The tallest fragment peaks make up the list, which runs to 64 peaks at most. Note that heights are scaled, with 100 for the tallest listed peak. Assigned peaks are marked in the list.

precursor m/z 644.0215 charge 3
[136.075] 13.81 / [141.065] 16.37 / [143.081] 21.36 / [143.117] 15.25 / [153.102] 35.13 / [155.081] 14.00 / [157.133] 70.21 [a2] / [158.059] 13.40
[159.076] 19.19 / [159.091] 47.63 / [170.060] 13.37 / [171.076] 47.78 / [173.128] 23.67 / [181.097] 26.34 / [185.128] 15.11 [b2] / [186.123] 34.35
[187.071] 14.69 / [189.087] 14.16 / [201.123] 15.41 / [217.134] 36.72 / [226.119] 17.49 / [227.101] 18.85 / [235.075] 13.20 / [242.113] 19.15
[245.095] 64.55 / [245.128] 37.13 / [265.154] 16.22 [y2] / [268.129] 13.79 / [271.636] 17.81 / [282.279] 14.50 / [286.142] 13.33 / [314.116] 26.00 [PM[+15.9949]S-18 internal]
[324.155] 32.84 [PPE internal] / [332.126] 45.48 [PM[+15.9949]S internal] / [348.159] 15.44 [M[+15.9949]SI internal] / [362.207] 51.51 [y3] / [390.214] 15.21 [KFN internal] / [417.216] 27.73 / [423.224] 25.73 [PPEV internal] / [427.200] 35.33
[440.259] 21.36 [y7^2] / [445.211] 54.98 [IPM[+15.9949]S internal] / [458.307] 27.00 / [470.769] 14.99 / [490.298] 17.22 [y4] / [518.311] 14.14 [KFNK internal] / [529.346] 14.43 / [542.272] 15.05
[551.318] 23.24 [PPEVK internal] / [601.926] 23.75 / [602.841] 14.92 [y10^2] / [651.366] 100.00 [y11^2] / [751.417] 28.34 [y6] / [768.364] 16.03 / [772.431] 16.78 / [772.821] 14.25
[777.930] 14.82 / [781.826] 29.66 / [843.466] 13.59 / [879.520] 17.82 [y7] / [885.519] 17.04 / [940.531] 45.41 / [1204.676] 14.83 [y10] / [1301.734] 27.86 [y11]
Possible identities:
1) AIPM[+15.9949]SIPPEVKFNKPFV: 0.99
PTMs: oxidation on M4
Formula: C92H144N20O23S
Theoretical neutral mass: 1929.0434 Da
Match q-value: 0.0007
Source protein: Alpha-1-antitrypsin (SERPINA1, P01009)
Residues: 379-395
Stretches of unproven order: A1-I2, P3-I6, P8-V10, F12-N13, F16-V17

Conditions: organism=Homo sapiens. Experimental condition: material: urine; method: CE-MS/MS, Orbitrap Velos, positive mode, HCD. These peptides were analyzed without prior protease digestion.